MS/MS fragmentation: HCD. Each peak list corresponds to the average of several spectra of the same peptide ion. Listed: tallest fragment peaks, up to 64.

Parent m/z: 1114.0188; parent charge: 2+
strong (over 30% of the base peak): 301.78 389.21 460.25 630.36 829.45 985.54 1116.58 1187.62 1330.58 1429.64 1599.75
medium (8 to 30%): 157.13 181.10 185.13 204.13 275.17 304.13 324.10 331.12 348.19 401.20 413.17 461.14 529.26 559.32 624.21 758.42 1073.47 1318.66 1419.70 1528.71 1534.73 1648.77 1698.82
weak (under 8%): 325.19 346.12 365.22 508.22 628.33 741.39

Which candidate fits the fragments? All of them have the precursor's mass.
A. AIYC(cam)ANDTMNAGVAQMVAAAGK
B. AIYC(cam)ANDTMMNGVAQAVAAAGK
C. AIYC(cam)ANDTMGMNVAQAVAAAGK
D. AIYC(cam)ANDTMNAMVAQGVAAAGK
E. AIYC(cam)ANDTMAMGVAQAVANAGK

Candidate E.

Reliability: high
Annotated peaks:
- 204.13: y2+
- 275.17: y3+
- 389.21: y4+
- 460.25: y5+
- 559.32: y6+
- 630.36: y7+
- 758.42: y8+
- 829.45: y9+
- 985.54: y11+
- 1116.58: y12+
- 1187.62: y13+
- 1318.66: y14+
- 1419.70: y15+
- 1534.73: y16+
- 1648.77: y17+
- 185.13: b2+
- 348.19: b3+
- 508.22: b4+
- 741.39: y8-NH3+
- 157.13: a2+
- 304.13: internal TMA
- 324.10: internal YC(cam)
- 331.12: internal NDT
- 346.12: internal C(cam)AN
- 461.14: internal C(cam)AND